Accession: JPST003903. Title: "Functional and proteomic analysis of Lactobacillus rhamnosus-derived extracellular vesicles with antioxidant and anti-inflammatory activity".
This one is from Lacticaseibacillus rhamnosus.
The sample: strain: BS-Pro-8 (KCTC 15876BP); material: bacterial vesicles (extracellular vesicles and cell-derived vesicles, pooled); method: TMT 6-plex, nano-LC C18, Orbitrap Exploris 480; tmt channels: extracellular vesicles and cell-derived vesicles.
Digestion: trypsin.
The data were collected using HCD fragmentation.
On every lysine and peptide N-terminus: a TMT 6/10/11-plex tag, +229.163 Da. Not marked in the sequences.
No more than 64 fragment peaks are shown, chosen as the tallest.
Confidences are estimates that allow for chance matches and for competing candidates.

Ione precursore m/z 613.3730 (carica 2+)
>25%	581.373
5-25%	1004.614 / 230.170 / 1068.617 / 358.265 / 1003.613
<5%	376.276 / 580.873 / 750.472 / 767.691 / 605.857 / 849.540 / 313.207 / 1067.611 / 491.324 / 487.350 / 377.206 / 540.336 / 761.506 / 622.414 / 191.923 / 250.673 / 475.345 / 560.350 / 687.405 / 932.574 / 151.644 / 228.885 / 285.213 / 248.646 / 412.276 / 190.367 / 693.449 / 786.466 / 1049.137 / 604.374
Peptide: M(+15.99)VGAFVK
Conf.: 90%
Mods: oxidation on M1; Formula: C51[13C]8H98N10[15N]2O13S; Neutral mass: 1224.731 Da; Order not fixed by the main ion series: none
Annotated peaks: 230.170 [cleaved tag]; 358.265 [y1-H2O]; 376.276 [y1]; 377.206 [b1]; 412.276 [b2-CH4SO]; 475.345 [y2]; 540.336 [b4-CH4SO]; 581.373 [precursor-CH4SO++]; 604.374 [precursor-H2O++]; 622.414 [y3]; 687.405 [b5-CH4SO]; 693.449 [y4]; 750.472 [y5]; 786.466 [b6-CH4SO]; 849.540 [y6]